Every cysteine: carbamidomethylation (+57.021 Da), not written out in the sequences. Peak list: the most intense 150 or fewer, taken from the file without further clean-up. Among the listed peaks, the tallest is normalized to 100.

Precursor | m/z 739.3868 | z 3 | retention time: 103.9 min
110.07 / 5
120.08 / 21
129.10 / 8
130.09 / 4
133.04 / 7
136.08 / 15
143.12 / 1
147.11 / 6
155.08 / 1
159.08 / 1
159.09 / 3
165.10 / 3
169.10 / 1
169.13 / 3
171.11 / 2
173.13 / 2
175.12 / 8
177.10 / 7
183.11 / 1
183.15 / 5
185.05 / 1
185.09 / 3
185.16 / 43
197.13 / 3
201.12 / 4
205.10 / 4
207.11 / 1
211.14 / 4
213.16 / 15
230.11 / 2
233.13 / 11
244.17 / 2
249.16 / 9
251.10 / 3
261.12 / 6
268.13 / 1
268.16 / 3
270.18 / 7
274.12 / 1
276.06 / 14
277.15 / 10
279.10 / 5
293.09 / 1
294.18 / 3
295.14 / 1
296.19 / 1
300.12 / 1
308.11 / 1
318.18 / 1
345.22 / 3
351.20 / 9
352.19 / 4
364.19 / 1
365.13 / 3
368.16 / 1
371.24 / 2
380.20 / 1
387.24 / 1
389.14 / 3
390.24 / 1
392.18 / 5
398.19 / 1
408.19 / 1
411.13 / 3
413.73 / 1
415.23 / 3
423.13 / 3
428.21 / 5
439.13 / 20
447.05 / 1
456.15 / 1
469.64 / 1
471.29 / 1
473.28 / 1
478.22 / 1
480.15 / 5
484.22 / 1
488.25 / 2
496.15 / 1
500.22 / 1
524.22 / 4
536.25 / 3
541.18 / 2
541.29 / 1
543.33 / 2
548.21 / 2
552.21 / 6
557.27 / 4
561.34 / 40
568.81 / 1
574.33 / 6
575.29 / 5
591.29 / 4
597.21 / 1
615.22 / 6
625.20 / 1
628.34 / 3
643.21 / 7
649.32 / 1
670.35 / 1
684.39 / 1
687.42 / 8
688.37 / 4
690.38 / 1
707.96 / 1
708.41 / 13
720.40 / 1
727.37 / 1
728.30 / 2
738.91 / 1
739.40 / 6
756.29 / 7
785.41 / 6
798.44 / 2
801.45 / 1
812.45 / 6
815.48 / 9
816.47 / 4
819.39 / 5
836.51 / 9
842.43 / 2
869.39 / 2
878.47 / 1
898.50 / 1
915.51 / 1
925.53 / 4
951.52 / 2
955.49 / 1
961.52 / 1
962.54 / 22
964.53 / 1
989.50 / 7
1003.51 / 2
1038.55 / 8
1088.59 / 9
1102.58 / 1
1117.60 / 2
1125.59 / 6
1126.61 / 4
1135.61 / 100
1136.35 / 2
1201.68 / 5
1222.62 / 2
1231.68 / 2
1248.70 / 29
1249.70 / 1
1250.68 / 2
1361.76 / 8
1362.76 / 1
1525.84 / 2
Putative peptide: VLGFCDYILPSDKFPIGFK - 0.99
Mods: only the fixed ones
Chemical formula: C107H158N22O27S
Mass error: -0.1 ppm
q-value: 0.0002
Protein's organism: Apis mellifera
Measured neutral mass: 2215.139 Da
Explained peaks: y1 +K at 147.11, y2 +F at 294.18, y3 +G at 351.20, y5 +PI at 561.34, y6 +F at 708.41, y7 +K at 836.51, y8 +D at 951.52, y9 +S at 1038.55, y10 +P at 1135.61, y11 +L at 1248.70, y12 +I at 1361.76, b2 +VL at 213.16, b3 +G at 270.18, y1-H2O at 129.10, y1-NH3 at 130.09, y2-NH3 at 277.15, y10-H2O at 1117.60, y11-NH3 at 1231.68, b14-H2O^2 at 819.39, a2 at 185.16, int. LG-CO at 143.12, int. LG at 171.11, int. GF-CO at 177.10, int. LP-CO at 183.15, int. PS at 185.09, int. GF at 205.10, int. LP at 211.14, int. DY-CO at 251.10, int. PIG at 268.16, int. CD at 276.06, int. DY at 279.10, int. PSD at 300.12, int. FC at 308.11, int. LGF at 318.18, int. GFC at 365.13, int. YIL at 390.24, int. DYI at 392.18, int. FPIG at 415.23, int. FCD at 423.13, int. PSDK at 428.21, int. CDY at 439.13, int. GFCD at 480.15, int. DKFP at 488.25, int. CDYI at 552.21, int. PSDKF at 575.29, imm. F at 120.08, imm. C(cam) at 133.04, imm. Y at 136.08, y11 isotope at 1249.70, y12 isotope at 1362.76

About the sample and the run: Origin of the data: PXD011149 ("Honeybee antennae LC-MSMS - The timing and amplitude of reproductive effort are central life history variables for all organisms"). The origin of the sample is Apis mellifera. Proteins were cut into peptides with trypsin. The data come from Q Exactive.